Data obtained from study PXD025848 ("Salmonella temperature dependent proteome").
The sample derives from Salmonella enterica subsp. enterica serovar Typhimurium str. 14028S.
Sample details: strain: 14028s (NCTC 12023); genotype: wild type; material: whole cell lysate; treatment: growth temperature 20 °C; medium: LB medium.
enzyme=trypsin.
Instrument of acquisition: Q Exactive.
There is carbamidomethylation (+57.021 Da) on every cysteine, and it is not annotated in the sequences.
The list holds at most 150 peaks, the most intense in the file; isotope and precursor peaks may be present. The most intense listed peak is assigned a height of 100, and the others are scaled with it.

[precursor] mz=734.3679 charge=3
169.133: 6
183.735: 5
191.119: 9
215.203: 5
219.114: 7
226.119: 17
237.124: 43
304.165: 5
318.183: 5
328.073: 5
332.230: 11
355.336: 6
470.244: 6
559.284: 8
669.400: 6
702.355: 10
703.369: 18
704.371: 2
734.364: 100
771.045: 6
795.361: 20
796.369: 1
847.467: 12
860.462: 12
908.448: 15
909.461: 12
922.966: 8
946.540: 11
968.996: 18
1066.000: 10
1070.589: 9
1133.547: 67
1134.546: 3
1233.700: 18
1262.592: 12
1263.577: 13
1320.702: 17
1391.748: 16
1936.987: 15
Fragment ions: 332.230 (y3 +KGK); 847.467 (y7); 946.540 (y8 +V); 1233.700 (y11 +SSL); 1320.702 (y12 +S); 1391.748 (y13 +A); 860.462 (y17++); 1936.987 (y19 +GC); 968.996 (y19++); 237.124 (a2)
First choice: TYGCGSAIASSSLVTEWVKGK - 0.90
Modifications: only the fixed ones | Monoisotopic mass: 2200.0834 Da | Error: -0.7 ppm | Intensity explained: 31% | Bonds covered: 8 of 20 | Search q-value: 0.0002 | Observed mass: 2200.082 Da